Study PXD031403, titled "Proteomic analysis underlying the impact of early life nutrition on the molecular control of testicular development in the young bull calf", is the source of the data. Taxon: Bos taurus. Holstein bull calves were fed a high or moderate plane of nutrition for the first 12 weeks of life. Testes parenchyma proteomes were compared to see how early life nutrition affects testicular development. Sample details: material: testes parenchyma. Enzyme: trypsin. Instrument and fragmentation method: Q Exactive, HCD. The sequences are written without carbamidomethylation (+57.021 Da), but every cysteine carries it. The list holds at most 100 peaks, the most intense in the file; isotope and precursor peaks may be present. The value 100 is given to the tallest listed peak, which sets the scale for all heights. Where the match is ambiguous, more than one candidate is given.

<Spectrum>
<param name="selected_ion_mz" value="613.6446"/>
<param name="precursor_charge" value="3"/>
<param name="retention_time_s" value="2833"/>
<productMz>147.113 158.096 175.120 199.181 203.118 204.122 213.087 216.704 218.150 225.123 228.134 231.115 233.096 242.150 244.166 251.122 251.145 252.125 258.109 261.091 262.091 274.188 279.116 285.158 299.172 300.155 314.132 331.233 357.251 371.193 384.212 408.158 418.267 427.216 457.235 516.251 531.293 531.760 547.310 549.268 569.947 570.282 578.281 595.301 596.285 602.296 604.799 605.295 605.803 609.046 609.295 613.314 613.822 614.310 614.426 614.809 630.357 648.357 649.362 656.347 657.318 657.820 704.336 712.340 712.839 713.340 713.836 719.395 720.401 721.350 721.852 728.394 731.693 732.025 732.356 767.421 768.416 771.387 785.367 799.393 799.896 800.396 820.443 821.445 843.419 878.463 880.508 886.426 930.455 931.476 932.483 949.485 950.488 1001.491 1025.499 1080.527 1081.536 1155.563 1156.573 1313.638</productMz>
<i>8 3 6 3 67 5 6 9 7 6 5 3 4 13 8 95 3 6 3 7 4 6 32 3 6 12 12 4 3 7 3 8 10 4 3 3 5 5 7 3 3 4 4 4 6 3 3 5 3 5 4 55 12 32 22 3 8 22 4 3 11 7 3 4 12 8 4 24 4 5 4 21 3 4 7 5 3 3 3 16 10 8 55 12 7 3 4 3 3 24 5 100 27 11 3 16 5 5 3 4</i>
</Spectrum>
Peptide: LQGVQSACDLHVQEVR [99%]
Molecular formula: C76H127N25O26S
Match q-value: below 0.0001
Order not fixed by the main ion series: L1-Q2, S6-A7, C8-D9, Q13-E14
Assigned peaks:
175.120: y1
225.123: b2-NH3
242.150: b2
274.188: y2
299.172: b3
384.212: y6++
531.293: y4
578.281: y9++
596.285: b11-H2O++
604.799: y10-H2O++
605.295: b11++
630.357: y5
657.318: y11++
657.820: y11++ iso1
712.340: y12-H2O++
712.839: y12-NH3++
713.340: y12-NH3++ iso1
713.836: y12-NH3++ iso2
721.350: y12++
721.852: y12++ iso1
767.421: y6
799.393: y14++
799.896: y14++ iso1
800.396: y14++ iso2
880.508: y7
1155.563: y9
1156.573: y9 iso1
1313.638: y11